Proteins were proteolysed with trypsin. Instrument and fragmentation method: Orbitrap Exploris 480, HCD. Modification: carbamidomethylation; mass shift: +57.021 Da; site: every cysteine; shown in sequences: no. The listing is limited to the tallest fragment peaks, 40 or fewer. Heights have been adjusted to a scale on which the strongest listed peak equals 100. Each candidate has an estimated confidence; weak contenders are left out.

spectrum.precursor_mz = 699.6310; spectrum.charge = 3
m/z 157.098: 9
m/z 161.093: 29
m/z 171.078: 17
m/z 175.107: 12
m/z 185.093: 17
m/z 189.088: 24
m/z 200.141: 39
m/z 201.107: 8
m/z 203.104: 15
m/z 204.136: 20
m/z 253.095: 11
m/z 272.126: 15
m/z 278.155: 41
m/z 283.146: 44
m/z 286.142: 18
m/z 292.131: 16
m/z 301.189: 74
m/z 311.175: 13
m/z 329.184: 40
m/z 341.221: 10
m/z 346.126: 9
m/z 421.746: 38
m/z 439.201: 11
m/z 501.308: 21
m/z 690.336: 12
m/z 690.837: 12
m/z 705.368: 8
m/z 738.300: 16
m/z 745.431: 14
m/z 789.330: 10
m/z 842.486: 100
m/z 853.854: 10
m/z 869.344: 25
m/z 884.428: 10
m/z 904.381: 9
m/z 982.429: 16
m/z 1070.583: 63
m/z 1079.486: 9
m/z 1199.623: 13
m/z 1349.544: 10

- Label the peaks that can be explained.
  y2 at 278.16 | y6 at 738.30 | y7 at 869.34 | y8 at 982.43 | y11 at 1349.54 | y13++ at 789.33 | y14++ at 853.85 | y15++ at 904.38 | b2 at 189.09 | b2-H2O at 171.08 | b3-H2O at 272.13 | a2 at 161.09 | TED internal at 346.13

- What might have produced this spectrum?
  STTTEDIDDHLMSEEDMK
Conf.: 0.99
Other contenders: none found

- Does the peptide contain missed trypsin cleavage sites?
  No.